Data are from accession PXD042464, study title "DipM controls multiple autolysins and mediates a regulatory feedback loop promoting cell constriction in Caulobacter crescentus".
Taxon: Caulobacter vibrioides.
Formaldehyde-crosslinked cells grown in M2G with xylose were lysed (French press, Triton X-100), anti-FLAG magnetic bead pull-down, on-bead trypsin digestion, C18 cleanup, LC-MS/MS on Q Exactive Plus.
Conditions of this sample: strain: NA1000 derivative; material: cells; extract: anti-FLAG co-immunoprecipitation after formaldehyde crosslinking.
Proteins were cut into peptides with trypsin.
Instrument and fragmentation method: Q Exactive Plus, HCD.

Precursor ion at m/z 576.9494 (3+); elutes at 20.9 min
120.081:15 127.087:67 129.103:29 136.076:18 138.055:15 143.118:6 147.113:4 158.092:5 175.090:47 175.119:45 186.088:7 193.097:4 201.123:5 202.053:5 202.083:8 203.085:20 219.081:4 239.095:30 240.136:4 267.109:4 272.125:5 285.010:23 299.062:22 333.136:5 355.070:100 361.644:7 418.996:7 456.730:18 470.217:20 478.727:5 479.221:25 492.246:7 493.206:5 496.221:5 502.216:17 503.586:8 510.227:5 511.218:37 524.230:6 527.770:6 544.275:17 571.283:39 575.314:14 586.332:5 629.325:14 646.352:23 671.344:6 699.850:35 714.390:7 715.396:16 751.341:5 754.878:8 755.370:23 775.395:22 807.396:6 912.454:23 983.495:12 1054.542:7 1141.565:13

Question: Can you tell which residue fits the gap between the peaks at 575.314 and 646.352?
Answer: They sit 71.038 apart, and that matches alanine (A) (residue mass 71.037).

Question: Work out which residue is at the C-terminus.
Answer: Arginine, i.e. R.

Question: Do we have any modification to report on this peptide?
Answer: No reportable modification.

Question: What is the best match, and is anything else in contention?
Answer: AMQGSISAAHEAGLTER
Probability correct: 0.99

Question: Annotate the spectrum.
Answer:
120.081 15 unassigned
127.087 67 unassigned
129.103 29 unassigned
136.076 18 unassigned
138.055 15 unassigned
143.118 6 unassigned
147.113 4 unassigned
158.092 5 y1-NH3
175.090 47 a2
175.119 45 y1
186.088 7 unassigned
193.097 4 unassigned
201.123 5 unassigned
202.053 5 unassigned
202.083 8 unassigned
203.085 20 b2
219.081 4 unassigned
239.095 30 unassigned
240.136 4 unassigned
267.109 4 unassigned
272.125 5 unassigned
285.010 23 unassigned
299.062 22 unassigned
333.136 5 unassigned
355.070 100 unassigned
361.644 7 unassigned
418.996 7 unassigned
456.730 18 y8++
470.217 20 unassigned
478.727 5 unassigned
479.221 25 unassigned
492.246 7 y9++
493.206 5 unassigned
496.221 5 unassigned
502.216 17 unassigned
503.586 8 unassigned
510.227 5 unassigned
511.218 37 unassigned
524.230 6 unassigned
527.770 6 y10++
544.275 17 unassigned
571.283 39 y11++
575.314 14 y5
586.332 5 unassigned
629.325 14 y6-NH3
646.352 23 y6
671.344 6 y13++
699.850 35 y14++
714.390 7 unassigned
715.396 16 unassigned
751.341 5 unassigned
754.878 8 y15-H2O++
755.370 23 y15-NH3++
775.395 22 y7
807.396 6 unassigned
912.454 23 y8
983.495 12 y9
1054.542 7 unassigned
1141.565 13 y11

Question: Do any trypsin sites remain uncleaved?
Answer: Zero.

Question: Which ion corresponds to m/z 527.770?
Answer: Ion y10++ is the peak at m/z 527.770: the last 10 residues (AAHEAGLTER), charge 2+.

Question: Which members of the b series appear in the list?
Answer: b2.

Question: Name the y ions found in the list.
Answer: y1, y5, y6, y7, y8, y9, y10, y11, y13 and y14.